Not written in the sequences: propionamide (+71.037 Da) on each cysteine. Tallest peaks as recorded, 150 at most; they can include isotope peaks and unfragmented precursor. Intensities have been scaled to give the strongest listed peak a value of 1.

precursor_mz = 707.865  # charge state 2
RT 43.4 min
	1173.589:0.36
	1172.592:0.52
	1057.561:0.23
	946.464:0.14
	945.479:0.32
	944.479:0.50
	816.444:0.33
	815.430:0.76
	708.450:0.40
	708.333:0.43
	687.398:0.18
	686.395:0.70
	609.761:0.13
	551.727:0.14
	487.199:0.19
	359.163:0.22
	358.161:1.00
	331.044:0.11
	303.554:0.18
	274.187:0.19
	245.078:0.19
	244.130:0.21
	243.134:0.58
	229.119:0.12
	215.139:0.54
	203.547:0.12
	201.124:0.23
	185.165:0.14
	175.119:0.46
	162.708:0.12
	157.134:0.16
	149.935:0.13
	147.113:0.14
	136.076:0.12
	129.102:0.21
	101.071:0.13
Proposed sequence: IEDLEEGQQVVR
ID confidence: 0.99
PTMs: none | Molecular formula: C59H99N17O23 | Share of listed intensity explained: 68% | Cleavages seen: 7 of 11 | Order taken from the database: I1-E2, G7-V10
What each peak is: 175.119 -> y1 +R, 274.187 -> y2 +V, 686.395 -> y6, 815.430 -> y7 +E, 944.479 -> y8 +E, 1057.561 -> y9 +L, 1172.592 -> y10 +D, 243.134 -> b2 +IE, 358.161 -> b3 +D, 215.139 -> a2, 201.124 -> DL-CO internal, 229.119 -> DL internal, 245.078 -> ED internal, 101.071 -> imm. Q, 359.163 -> b3+i, 687.398 -> y6+i, 945.479 -> y8+i, 1173.589 -> y10+i

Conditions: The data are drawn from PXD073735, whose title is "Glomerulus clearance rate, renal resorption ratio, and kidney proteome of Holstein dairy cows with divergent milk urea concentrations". Sample: Bos taurus. Sample details: strain: German Holstein; material: kidney cortex and medulla; medium: total mixed ration, 15% crude protein. The proteins underwent trypsin digestion. Instrument | Q Exactive HF.